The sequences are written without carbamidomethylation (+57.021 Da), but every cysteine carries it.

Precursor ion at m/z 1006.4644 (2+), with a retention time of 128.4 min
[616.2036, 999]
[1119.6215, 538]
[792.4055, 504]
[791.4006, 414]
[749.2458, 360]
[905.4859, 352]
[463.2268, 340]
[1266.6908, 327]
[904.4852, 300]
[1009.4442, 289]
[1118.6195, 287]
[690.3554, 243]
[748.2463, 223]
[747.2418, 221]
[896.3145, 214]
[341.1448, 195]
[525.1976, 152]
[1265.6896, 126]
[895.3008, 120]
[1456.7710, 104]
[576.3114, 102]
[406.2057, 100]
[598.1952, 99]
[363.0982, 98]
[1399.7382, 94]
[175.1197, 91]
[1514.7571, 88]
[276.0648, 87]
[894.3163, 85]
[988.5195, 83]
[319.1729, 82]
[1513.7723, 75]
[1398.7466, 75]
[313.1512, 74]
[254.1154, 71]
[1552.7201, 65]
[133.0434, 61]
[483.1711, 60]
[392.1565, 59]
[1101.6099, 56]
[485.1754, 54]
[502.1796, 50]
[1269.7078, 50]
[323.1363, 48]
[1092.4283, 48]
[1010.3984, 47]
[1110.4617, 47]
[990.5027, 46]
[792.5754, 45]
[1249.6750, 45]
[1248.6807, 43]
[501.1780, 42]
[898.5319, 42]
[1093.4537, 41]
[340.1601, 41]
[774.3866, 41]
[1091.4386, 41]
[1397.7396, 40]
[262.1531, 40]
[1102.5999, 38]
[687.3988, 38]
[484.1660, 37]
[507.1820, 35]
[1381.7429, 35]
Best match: VN[-17.0265]GSCDMFLTLTNLGSGSR
ID confidence: 70%
Alternative assignments: none close
Observed mass: 2010.914 Da
Labelled peaks: y1 (175.1197), y2 (262.1531), y3 (319.1729), y4 (406.2057), y5 (463.2268), y6 (576.3114), y7 (690.3554), y8 (791.4006), y9 (904.4852), y11 (1118.6195), y12 (1265.6896), b3 (254.1154), b4 (341.1448), b5 (501.1780), b6 (616.2036), b7 (747.2418), b8 (894.3163), b4-H2O (323.1363), b5-H2O (483.1711), b6-H2O (598.1952), a4 (313.1512), int CD (276.0648), int SCD (363.0982), imm C(cam) (133.0434)

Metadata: A ground-truth metaproteomics dataset built to benchmark statistical methods for differential protein abundance. Six microbes were grown in biological quadruplicate under one or two conditions (temperature, light, medium, or closely related strains) and their peptides were mixed at defined ratios into three background matrices (mouse feces, sterile corn root, gnotobiotic mouse feces), giving 13 mixes of different complexity in quadruplicate; pure cultures were also measured. Proteolysis was carried out with trypsin. The peptide ions were fragmented by HCD; the mass spectrometer was Orbitrap Exploris 480.